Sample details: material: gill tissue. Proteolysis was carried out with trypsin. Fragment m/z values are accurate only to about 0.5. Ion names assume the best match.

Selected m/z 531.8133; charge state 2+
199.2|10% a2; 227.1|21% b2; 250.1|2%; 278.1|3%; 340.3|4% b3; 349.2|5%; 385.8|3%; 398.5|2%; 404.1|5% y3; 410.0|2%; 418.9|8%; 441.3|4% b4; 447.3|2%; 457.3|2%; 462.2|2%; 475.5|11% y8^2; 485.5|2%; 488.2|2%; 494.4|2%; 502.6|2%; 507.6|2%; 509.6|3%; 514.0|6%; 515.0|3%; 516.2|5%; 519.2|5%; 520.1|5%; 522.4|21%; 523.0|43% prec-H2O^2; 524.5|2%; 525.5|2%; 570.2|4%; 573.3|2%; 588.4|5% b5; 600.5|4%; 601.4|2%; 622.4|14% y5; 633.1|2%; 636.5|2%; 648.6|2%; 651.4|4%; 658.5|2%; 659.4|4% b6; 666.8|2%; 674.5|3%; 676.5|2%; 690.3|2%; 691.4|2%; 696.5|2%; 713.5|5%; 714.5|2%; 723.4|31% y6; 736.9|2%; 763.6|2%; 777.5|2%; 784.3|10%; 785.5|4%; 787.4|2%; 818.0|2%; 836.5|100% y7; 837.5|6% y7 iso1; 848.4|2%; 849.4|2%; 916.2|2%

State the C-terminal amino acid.
Lysine, written K.

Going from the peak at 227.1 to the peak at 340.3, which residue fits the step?
The match is leucine or isoleucine (L/I): gap 113.2, residue mass 113.1.

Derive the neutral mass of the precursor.
The calculation (m/z − 1.00728) × 2 returns 1061.612 Da.

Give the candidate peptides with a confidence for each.
LILTFAQEK
Certainty: confident

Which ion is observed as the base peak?
The ion y7 accounts for m/z 836.5: the last 7 residues (LTFAQEK), charge 1+.

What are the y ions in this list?
y3, y5, y6, y7 and y8.

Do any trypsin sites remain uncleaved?
The peptide contains none.